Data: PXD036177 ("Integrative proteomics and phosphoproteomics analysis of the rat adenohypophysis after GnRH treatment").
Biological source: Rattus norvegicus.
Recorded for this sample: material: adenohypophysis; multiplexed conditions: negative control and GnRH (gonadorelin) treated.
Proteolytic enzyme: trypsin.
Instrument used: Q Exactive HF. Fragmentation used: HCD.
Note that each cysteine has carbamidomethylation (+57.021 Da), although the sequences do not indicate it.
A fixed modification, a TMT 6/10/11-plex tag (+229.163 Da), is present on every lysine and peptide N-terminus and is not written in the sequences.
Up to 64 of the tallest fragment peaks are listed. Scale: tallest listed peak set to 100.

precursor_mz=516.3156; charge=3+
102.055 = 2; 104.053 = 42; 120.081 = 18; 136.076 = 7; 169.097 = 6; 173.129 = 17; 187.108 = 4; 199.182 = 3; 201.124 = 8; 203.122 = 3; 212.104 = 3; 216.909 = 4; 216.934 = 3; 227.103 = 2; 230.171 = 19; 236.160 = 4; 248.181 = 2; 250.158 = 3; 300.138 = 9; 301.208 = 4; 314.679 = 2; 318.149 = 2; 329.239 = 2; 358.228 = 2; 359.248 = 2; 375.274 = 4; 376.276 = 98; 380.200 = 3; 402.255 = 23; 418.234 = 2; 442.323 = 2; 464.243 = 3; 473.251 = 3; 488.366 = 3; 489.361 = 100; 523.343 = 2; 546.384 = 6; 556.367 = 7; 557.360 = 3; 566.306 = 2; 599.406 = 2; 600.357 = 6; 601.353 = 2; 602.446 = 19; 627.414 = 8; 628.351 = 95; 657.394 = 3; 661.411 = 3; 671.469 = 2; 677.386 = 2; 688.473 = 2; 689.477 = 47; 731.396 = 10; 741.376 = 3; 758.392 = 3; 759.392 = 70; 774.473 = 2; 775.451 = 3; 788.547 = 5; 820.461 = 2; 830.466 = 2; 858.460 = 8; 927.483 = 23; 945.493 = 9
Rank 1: ATPEMVSLLK (99%)
Precursor error: +2.8 ppm; Explained intensity: 84%; Cleavages seen: 8 of 9
Peak identities: 376.276 = y1, 489.361 = y2, 602.446 = y3, 689.477 = y4, 788.547 = y5, 301.208 = b1, 402.255 = b2, 628.351 = b4, 759.392 = b5, 858.460 = b6, 945.493 = b7, 359.248 = y1-NH3, 671.469 = y4-H2O, 741.376 = b5-H2O, 927.483 = b7-H2O, 600.357 = a4, 731.396 = a5, 830.466 = a6, 169.097 = internal VS-H2O, 173.129 = internal SL-CO, 187.108 = internal VS, 201.124 = internal SL, 227.103 = internal PE, 300.138 = internal MVS-H2O, 318.149 = internal MVS, 102.055 = immonium E, 104.053 = immonium M, 230.171 = intact tag